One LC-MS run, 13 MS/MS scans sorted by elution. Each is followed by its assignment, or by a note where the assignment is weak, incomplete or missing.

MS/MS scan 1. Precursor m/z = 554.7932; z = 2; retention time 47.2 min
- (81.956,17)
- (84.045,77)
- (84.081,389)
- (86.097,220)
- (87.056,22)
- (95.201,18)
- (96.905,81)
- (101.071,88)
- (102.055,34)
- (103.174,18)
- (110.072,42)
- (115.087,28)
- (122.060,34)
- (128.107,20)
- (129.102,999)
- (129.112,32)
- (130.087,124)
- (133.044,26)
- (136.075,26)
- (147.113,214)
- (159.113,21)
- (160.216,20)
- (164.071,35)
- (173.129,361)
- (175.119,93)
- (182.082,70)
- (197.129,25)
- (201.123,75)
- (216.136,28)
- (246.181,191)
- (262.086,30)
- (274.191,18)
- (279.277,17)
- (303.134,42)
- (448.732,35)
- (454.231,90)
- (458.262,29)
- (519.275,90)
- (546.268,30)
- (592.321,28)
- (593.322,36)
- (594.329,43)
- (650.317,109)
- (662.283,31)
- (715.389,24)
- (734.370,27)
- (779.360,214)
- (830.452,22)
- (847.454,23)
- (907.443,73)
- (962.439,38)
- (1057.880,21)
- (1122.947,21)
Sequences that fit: {"SLKEMSGEVK picked at isotope +1": "very strong"}
Formula: C46H82N12O17S; Measured neutral mass: 1107.572 Da (M+1 peak); Residues the ladder does not order: S1-L2, S6-E8
Ion assignments:
imm(E-H2O): 84.045
imm(K-NH3): 84.081
imm(L/I): 86.097
imm(E): 102.055
y1-H2O: 129.102
y1-NH3: 130.087
y1: 147.113
a2: 173.129
b2: 201.123
y2: 246.181
y8^2: 454.231
b4: 458.262
y5: 519.275
y6: 650.317
y7: 779.360

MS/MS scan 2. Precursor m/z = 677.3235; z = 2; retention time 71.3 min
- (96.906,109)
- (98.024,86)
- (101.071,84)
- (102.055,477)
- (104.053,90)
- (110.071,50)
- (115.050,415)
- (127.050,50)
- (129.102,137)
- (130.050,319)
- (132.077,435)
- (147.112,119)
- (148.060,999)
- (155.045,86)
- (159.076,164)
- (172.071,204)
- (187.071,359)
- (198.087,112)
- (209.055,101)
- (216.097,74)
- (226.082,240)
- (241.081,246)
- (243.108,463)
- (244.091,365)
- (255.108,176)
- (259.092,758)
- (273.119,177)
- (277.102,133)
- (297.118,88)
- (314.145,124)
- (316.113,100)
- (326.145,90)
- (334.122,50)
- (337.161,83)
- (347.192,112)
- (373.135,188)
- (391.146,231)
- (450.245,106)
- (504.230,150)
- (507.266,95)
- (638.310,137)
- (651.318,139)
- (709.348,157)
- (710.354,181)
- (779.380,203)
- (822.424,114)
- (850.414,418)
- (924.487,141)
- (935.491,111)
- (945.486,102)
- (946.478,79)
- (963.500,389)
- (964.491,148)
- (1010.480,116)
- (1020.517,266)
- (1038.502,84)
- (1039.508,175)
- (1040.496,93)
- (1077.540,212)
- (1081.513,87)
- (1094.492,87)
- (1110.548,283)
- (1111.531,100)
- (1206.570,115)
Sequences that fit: {"ANTAGVHGAALGGEE": "strong", "ANTGAVHGAALGGEE": "very weak"}
Formula: C55H88N18O22; Measured neutral mass: 1352.632 Da; Residues the ladder does not order: A1-H7, G8-A9
Ion assignments (top candidate):
imm(E): 102.055
imm(H): 110.071
y1-H2O: 130.050
y1: 148.060
GGE-H2O internal: 226.082
GGE internal: 244.091
y2-H2O: 259.092
y2: 277.102
y3-H2O: 316.113
y3: 334.122
HGAA internal: 337.161
y4-H2O: 373.135
y4: 391.146
y5: 504.230
b7: 651.318
b9: 779.380
a10: 822.424
b10: 850.414
b11-H2O: 945.486
b11-NH3: 946.478
b11: 963.500
b12: 1020.517
b13: 1077.540
b14: 1206.570

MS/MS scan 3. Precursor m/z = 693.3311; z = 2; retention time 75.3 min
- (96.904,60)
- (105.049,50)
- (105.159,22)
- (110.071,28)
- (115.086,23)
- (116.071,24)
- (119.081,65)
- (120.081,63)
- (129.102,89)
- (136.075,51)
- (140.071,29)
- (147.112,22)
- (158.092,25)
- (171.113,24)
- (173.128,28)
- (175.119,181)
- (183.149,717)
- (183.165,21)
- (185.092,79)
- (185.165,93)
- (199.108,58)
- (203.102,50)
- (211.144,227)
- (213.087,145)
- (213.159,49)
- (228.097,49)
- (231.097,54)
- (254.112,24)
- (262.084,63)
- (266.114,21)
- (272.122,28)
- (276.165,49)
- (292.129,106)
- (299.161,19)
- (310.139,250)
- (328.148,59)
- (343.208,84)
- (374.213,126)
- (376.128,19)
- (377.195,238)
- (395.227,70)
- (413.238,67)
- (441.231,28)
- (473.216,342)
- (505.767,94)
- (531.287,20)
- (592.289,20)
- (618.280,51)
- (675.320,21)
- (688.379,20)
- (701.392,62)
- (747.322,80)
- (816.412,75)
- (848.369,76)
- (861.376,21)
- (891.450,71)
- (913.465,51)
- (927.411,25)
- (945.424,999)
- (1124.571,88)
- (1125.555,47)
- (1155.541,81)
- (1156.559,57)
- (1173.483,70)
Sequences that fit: no confident match
Measured neutral mass: 1384.648 Da

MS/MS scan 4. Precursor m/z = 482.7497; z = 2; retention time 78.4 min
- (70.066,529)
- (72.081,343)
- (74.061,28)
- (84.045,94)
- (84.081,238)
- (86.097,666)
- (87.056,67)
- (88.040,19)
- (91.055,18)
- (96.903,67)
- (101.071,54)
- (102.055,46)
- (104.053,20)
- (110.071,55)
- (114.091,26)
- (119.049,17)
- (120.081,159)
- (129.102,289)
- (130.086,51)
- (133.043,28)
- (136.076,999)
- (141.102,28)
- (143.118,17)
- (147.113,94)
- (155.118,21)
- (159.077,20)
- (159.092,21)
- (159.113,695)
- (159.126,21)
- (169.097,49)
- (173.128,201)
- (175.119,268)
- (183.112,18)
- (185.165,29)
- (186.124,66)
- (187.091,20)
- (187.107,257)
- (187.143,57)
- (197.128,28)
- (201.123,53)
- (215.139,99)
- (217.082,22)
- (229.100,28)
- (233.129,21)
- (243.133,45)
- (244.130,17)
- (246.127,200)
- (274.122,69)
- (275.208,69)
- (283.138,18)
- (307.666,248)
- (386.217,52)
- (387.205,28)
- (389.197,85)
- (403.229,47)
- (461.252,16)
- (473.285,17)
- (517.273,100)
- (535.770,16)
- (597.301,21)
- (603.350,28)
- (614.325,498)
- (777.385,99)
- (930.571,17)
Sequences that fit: {"SVYPNLDR picked at isotope +1": "very strong"}
Formula: C42H66N12O14; Measured neutral mass: 963.485 Da (M+1 peak); Residues the ladder does not order: S1-V2, L6-D7
Ion assignments:
imm(P): 70.066
imm(V): 72.081
imm(L/I): 86.097
imm(N): 87.056
imm(D): 88.040
imm(Y): 136.076
a2: 159.113
b2-H2O: 169.097
y1: 175.119
b2: 187.107
y5^2: 307.666
y6^2: 389.197
y3: 403.229
y4: 517.273
y5-NH3: 597.301
y5: 614.325
y6: 777.385

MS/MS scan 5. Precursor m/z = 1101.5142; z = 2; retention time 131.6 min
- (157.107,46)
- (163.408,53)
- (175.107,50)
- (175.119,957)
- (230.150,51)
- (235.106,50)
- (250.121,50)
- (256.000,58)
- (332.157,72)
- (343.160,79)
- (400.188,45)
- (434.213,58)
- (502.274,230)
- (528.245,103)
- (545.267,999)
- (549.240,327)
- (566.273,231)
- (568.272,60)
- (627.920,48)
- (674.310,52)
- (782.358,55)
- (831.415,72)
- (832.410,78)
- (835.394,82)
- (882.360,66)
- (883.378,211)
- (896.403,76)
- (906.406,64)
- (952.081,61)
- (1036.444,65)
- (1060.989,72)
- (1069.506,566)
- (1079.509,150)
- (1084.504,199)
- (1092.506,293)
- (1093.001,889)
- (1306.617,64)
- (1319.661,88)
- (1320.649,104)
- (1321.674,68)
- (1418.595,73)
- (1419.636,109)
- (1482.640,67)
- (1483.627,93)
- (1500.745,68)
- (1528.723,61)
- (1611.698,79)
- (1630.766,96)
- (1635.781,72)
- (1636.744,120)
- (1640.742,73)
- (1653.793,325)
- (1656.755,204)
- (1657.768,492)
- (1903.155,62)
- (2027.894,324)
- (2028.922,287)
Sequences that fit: {"NYRDGFEGAYLLQ(deam)EPGTDR": "moderate"}
Measured neutral mass: 2201.014 Da
Ion assignments:
y1-H2O: 157.107
y1: 175.119
AY internal: 235.106
a2: 250.121
b3: 434.213
y5-NH3: 528.245
y5: 545.267
b4: 549.240
y6: 674.310
b7: 882.360
b16^2: 906.406
prec-H2O^2: 1092.506
prec-NH3^2: 1093.001
y12: 1320.649
b13: 1528.723
y15-H2O: 1635.781
y15-NH3: 1636.744
b14-NH3: 1640.742
y15: 1653.793
b14: 1657.768
b18: 2027.894

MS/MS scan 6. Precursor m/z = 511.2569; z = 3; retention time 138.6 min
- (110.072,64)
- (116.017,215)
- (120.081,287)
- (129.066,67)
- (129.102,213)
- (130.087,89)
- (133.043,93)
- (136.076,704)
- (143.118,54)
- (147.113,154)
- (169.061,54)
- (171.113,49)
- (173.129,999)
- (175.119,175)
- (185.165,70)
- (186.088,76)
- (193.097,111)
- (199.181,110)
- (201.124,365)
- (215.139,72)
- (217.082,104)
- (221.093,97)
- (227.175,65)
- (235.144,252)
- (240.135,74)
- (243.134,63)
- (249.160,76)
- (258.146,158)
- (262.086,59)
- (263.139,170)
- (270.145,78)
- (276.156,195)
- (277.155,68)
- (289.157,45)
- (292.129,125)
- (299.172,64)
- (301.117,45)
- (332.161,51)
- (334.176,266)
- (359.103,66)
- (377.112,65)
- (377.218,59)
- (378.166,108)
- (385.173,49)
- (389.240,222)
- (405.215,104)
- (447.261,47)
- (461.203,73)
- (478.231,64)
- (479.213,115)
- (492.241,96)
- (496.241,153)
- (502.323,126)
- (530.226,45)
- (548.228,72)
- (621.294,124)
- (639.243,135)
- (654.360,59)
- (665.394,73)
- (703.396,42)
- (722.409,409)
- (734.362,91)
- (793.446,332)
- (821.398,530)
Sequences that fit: {"YVDTC(cam)VAGYLIEK picked at isotope +1": "very strong"}
Formula: C69H107N15O22S; Measured neutral mass: 1530.749 Da (M+1 peak); Residues the ladder does not order: Y1-V2
Ion assignments:
y1-H2O: 129.102
y1-NH3: 130.087
imm(C(cam)): 133.043
imm(Y): 136.076
y1: 147.113
a2: 235.144
y2-H2O: 258.146
b2: 263.139
y2: 276.156
AGY internal: 292.129
GYL internal: 334.176
DTC(cam)-H2O internal: 359.103
DTC(cam) internal: 377.112
b3: 378.166
y3: 389.240
AGYL internal: 405.215
GYLI internal: 447.261
b4-H2O: 461.203
b4: 479.213
y4: 502.323
b5: 639.243
y5: 665.394
y6: 722.409
y7: 793.446

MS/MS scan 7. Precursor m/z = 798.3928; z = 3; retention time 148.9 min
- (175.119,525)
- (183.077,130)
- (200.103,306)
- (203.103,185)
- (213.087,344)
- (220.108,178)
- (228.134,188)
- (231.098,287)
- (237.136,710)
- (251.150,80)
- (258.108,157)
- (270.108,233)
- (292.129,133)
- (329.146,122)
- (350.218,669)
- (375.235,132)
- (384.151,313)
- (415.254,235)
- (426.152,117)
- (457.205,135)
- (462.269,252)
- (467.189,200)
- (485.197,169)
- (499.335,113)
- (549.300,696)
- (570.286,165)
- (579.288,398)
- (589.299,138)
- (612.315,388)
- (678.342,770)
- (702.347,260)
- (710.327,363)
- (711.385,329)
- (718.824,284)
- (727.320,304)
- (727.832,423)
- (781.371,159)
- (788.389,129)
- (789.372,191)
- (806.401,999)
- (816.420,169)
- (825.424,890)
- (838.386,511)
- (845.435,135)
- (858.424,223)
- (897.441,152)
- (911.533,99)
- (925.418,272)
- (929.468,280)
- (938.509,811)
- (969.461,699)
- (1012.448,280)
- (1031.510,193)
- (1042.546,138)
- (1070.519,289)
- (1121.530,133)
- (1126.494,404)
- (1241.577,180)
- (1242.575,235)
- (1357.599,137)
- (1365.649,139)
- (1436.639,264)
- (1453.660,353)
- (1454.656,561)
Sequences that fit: {"VHLFDVNLPDGNTYQESSTVR picked at isotope +2": "very strong"}
Formula: C104H159N29O36; Measured neutral mass: 2392.157 Da (M+2 peak); Residues the ladder does not order: V1-H2, F4-D5, P9-D10, G11-N12, T19-V20
Ion assignments:
y1: 175.119
PD internal: 213.087
NL internal: 228.134
b2: 237.136
HL internal: 251.150
QE internal: 258.108
PDG internal: 270.108
YQ internal: 292.129
DVN internal: 329.146
b3: 350.218
y3: 375.235
PDGN internal: 384.151
y4: 462.269
PDGNT internal: 485.197
y5: 549.300
b5: 612.315
y6: 678.342
b6: 711.385
y13-NH3^2: 718.824
y7-H2O: 788.389
y7-NH3: 789.372
y7: 806.401
b7: 825.424
b8: 938.509
y8: 969.461
y9: 1070.519
y11: 1241.577
y11 iso1: 1242.575
y13-NH3: 1436.639
y13: 1453.660
y13 iso1: 1454.656

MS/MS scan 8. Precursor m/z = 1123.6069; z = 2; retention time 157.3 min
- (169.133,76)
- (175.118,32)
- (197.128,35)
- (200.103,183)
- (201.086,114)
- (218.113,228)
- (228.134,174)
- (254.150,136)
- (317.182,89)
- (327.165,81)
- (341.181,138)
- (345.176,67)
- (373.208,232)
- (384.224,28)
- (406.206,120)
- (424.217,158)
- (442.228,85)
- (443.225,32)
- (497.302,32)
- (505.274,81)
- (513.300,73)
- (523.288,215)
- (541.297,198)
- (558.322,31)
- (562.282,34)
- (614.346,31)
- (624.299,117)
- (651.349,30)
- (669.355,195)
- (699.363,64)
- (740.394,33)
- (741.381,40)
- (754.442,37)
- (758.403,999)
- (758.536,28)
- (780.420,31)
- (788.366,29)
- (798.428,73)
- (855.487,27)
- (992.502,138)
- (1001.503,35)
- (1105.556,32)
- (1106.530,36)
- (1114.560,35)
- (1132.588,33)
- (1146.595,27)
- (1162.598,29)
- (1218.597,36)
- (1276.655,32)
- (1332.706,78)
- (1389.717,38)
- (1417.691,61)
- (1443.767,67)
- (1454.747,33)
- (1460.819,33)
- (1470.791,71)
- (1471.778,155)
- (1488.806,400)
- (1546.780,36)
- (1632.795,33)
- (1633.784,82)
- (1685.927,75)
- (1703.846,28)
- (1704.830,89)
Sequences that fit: {"VLNGLKETYNSLGVPVGSTVQA": "very strong"}
Formula: C99H164N26O33; Measured neutral mass: 2245.199 Da; Residues the ladder does not order: V1-G4, K6-E7, Y9-N10, S11-L12, P15-V16, G17-T19, Q21-A22
Ion assignments:
y2-H2O: 200.103
y2-NH3: 201.086
y2: 218.113
GVP internal: 254.150
y3: 317.182
PVGS internal: 341.181
VGST internal: 345.176
b4: 384.224
PVGST internal: 442.228
b5: 497.302
PVGSTV internal: 541.297
y6: 562.282
y8-H2O: 740.394
y8-NH3: 741.381
b7: 754.442
y8: 758.403
b8: 855.487
b10: 1132.588
b12: 1332.706
b13: 1389.717
b14-H2O: 1470.791
b14-NH3: 1471.778
b14: 1488.806

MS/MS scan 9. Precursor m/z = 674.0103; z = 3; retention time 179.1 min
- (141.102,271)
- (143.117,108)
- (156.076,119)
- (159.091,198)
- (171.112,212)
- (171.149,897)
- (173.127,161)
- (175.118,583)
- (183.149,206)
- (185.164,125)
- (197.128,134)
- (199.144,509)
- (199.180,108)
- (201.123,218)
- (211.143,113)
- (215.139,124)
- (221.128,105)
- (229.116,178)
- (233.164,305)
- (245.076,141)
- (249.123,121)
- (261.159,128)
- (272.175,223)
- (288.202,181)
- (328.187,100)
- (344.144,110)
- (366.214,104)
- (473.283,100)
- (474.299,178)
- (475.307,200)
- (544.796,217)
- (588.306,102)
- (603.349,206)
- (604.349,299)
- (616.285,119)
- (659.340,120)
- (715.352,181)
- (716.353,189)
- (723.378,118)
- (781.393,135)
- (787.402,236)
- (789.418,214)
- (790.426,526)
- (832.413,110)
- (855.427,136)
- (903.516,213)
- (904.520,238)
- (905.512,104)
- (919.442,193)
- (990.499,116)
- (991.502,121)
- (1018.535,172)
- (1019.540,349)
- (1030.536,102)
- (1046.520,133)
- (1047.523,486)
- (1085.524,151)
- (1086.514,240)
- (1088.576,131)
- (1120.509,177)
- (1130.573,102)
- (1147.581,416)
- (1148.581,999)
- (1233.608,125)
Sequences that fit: {"RSGWEVFQEIQADANLR picked at isotope +1": "strong"}
Formula: C88H135N27O28; Measured neutral mass: 2019.009 Da (M+1 peak); Residues the ladder does not order: R1-E5, F7-I10, A14-N15
Ion assignments:
imm(W): 159.091
y1: 175.118
y2: 288.202
y4: 473.283
y5: 588.306
b5: 616.285
y6: 659.340
b6: 715.352
b12^2: 716.353
y7: 787.402

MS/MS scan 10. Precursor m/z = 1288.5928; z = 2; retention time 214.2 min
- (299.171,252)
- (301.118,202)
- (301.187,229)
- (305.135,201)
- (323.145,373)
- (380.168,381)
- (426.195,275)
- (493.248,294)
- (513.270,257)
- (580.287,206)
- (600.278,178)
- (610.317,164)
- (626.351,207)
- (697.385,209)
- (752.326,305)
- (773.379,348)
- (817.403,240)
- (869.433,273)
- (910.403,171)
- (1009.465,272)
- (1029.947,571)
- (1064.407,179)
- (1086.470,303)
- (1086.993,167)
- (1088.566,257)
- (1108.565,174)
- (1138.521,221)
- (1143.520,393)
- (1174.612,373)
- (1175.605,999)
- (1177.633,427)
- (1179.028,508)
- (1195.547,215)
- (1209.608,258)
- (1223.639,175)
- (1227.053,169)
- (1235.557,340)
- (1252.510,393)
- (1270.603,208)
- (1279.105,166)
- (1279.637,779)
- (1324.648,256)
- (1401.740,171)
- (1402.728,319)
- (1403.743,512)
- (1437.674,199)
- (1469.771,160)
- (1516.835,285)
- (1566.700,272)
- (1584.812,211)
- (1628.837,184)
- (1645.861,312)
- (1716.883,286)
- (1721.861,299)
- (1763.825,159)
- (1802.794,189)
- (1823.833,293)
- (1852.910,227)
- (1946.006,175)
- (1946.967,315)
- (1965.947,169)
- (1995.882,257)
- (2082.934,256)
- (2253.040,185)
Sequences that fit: {"EAALQIAGDPSGITPGDC(cam)SSLMSEIG": "weak"}
Measured neutral mass: 2575.171 Da
Ion assignments:
b5: 513.270
b6: 626.351
b7: 697.385
b9: 869.433
b13: 1223.639
y12: 1252.510
b14: 1324.648
b15-H2O: 1403.743
b19-NH3: 1823.833

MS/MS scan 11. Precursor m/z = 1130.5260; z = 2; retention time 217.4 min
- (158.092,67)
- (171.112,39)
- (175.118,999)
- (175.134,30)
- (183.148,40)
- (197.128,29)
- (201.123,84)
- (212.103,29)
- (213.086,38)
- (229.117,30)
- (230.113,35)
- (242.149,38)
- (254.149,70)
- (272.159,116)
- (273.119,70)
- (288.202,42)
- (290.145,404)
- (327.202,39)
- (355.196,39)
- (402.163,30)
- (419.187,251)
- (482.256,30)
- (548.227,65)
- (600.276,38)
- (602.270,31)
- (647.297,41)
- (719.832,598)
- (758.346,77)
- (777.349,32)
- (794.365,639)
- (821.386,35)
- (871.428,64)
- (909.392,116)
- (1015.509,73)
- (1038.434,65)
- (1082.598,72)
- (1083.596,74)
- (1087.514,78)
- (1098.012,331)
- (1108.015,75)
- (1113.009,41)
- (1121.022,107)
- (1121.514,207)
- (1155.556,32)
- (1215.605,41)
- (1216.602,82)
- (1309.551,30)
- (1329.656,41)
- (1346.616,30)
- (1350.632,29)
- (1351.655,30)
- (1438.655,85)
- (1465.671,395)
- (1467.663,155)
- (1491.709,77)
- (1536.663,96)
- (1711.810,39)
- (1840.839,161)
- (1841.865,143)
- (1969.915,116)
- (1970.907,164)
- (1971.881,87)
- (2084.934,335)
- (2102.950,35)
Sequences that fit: {"GITMGFVDLMREDFVEEDR picked at isotope +1": "very strong"}
Formula: C97H151N25O33S2; Measured neutral mass: 2259.037 Da (M+1 peak); Residues the ladder does not order: G1-I2, M4-V7, L9-R11
Ion assignments:
y1-NH3: 158.092
b2: 171.112
y1: 175.118
DL-CO internal: 201.123
DL internal: 229.117
b3-H2O: 254.149
b3: 272.159
y2-NH3: 273.119
y2: 290.145
y3-NH3: 402.163
y3: 419.187
y4: 548.227
y5: 647.297
y11^2: 719.832
y12^2: 777.349
y6: 794.365
b8: 821.386
y7: 909.392
y8: 1038.434
prec-H2O^2: 1121.022
prec-NH3^2: 1121.514
y11: 1438.655
b13: 1465.671
y12-NH3: 1536.663
b15: 1711.810
b16: 1840.839
b18: 2084.934

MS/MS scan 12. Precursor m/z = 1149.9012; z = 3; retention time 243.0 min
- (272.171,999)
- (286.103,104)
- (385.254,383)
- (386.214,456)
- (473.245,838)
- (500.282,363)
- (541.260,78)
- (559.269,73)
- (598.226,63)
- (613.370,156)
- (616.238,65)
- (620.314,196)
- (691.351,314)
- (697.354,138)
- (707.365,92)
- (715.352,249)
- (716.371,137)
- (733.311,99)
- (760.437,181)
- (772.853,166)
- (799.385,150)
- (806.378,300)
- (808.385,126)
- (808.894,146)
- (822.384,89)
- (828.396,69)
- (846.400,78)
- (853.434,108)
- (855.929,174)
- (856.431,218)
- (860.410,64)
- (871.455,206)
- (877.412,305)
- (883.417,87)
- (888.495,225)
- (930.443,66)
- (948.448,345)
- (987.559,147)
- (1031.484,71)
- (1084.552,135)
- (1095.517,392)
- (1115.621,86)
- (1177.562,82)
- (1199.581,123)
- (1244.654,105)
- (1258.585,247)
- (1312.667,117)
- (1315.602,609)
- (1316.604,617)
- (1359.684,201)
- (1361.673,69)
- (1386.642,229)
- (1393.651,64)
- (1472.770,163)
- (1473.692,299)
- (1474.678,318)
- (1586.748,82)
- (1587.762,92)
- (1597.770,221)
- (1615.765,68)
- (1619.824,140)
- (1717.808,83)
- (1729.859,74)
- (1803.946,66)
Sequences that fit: {"EGGSMTAVLNAANEQAVALFLDEQVQFLDIPR picked at isotope +1": "moderate", "EGGSMTAVLNAAN(deam)EQAVALFLDEQVQFLDIPR": "very weak"}
Measured neutral mass: 3446.682 Da (M+1 peak)
Ion assignments (top candidate):
y2: 272.171
y3: 385.254
y4: 500.282
y5: 613.370
b7-H2O: 616.238
b8: 733.311
y6: 760.437
b9-H2O: 828.396
b9: 846.400
y7-NH3: 871.455
y7: 888.495
y8: 987.559
b11: 1031.484
y9: 1115.621
y10: 1244.654
y11: 1359.684
y12: 1472.770
b15: 1473.692
y13: 1619.824
y15: 1803.946

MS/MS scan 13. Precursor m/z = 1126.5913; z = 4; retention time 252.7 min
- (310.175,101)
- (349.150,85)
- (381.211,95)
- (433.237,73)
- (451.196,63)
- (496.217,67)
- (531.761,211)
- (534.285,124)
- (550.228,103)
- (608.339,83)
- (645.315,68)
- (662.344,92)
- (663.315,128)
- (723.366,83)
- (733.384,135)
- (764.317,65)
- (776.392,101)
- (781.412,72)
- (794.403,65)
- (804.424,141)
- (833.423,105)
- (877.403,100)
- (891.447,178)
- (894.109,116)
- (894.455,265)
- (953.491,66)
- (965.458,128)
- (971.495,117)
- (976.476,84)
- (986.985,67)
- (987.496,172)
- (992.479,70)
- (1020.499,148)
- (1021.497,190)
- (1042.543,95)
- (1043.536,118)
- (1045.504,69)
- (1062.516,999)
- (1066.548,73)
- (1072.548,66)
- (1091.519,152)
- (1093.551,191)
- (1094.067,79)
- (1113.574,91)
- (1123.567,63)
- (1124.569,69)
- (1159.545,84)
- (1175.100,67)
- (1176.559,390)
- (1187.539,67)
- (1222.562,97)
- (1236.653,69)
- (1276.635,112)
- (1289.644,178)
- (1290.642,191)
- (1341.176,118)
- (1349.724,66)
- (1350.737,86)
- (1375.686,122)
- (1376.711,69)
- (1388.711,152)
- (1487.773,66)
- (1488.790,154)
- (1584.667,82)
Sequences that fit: {"GIPSYMAILLDMPLRDVEQIVYFNAYVVLNPGNADNLAYK picked at isotope +3": "moderate", "GIPSYMAILLDMPLRDVEQIVYFN(deam)AYVVLNPGNADNLAYK picked at isotope +2": "very weak"}
Measured neutral mass: 4502.336 Da (M+3 peak)
Ion assignments (top candidate):
y2: 310.175
NAY internal: 349.150
y3: 381.211
YFNA internal: 496.217
y10^2: 531.761
PSYMA internal: 550.228
y5: 608.339
PSYMAI internal: 663.315
y6: 723.366
y7-H2O: 776.392
y7: 794.403
b8: 833.423
y9: 965.458
y10-NH3: 1045.504
y10: 1062.516
y11-NH3: 1159.545
y11: 1176.559
y12: 1289.644
y12 iso1: 1290.642
y13: 1388.711
y14: 1487.773

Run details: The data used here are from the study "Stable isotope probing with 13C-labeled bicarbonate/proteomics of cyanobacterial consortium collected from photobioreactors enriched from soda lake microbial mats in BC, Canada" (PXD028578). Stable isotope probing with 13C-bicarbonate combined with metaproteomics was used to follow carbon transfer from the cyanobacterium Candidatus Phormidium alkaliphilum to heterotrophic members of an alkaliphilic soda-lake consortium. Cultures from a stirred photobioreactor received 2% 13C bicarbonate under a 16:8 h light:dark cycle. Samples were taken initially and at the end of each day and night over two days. Recorded for this sample: organism: cyanobacterial consortium (Candidatus Phormidium alkaliphilum with heterotrophic bacteria); material: cell pellet; treatment: 13C-bicarbonate (2% 13C); setting: stirred photobioreactor, 16:8 h light:dark. Digestion protease: trypsin. MS2 spectra: HCD, acquired on Q Exactive.